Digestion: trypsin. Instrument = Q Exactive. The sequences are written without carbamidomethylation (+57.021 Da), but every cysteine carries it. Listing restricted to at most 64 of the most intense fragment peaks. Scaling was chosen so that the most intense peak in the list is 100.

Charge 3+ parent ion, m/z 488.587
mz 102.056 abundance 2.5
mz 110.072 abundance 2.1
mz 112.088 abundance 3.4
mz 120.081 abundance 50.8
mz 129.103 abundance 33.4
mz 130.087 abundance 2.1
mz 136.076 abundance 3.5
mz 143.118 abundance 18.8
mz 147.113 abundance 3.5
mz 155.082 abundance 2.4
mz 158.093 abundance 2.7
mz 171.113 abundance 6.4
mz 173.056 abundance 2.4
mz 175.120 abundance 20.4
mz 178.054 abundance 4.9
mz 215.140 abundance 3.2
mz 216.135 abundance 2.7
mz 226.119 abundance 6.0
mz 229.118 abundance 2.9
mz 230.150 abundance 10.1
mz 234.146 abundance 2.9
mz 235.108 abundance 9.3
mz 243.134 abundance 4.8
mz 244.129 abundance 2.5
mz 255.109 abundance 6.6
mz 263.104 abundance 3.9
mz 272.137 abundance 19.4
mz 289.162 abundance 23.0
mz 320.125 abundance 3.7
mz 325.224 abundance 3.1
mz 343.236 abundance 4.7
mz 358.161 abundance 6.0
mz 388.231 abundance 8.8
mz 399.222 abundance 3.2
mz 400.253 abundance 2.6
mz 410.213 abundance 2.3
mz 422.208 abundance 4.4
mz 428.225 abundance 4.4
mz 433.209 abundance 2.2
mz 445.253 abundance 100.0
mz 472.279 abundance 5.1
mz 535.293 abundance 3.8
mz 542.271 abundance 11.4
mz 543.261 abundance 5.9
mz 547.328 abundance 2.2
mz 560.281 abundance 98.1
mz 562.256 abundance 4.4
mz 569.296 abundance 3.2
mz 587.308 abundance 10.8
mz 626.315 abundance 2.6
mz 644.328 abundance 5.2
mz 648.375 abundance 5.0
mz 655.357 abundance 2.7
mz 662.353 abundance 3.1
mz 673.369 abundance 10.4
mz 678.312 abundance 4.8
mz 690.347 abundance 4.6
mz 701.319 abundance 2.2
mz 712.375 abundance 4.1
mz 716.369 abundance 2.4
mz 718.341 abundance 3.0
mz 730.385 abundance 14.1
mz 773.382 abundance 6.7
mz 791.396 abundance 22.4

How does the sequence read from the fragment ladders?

The precursor ion (m/z 488.587, charge 3+) has a neutral mass of 1462.739 Da.

With water plus a proton (19.018) as the starting point, the y ladder from the C-terminus reads:
y1 175.120: +156.102 = R
y2 289.162: +114.042 = N
y3 388.231: +99.069 = V
y4 445.253: +57.022 = G
y5 560.281: +115.028 = D
y6 673.369: +113.088 = L/I
y7 730.385: +57.016 = G
From the final y ion to the full peptide (MH+): 733.36 = unidentified residues

With a proton (1.007) as the starting point, the b ladder from the N-terminus reads:
b2 230.150: +229.143 = a mass that would fit K + T
b3 343.236: +113.086 = L/I
b4 472.279: +129.043 = E
b5 587.308: +115.029 = D
b7 791.396: +204.088 = a mass that would fit F + G

Joining the ladders at b 587.308 and y 730.385: 147.06 = F

What the steps support is {229.143}LEDFGLDGVNR; they leave the rest open. L stands for leucine or isoleucine, which have the same mass.

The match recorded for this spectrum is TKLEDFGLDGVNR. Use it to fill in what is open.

Gap 229.143 -> TK (229.143)
Total: 1462.742 Da calculated, 1462.739 Da from the precursor.

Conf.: 0.99
Peak annotations:
- imm E, 102.056
- imm R-17, 112.088
- imm F, 120.081
- int(GL-28), 143.118
- y(1)-17, 158.093
- int(GL), 171.113
- int(DG), 173.056
- y(1), 175.120
- int(LE-28), 215.140
- int(LD), 229.118
- b(2), 230.150
- int(DF-28), 235.108
- int(LE), 243.134
- int(DF), 263.104
- y(2)-17, 272.137
- y(2), 289.162
- int(DFG), 320.125
- b(3)-18, 325.224
- b(3), 343.236
- int(LED), 358.161
- y(3), 388.231
- y(4)-17, 428.225
- int(DFGL), 433.209
- y(4), 445.253
- b(4), 472.279
- y(5)-18, 542.271
- y(5)-17, 543.261
- y(5), 560.281
- b(5)-18, 569.296
- b(5), 587.308
- y(6)-18, 655.357
- y(6), 673.369
- y(7)-18, 712.375
- b(6)-18, 716.369
- y(7), 730.385
- b(7)-18, 773.382
- b(7), 791.396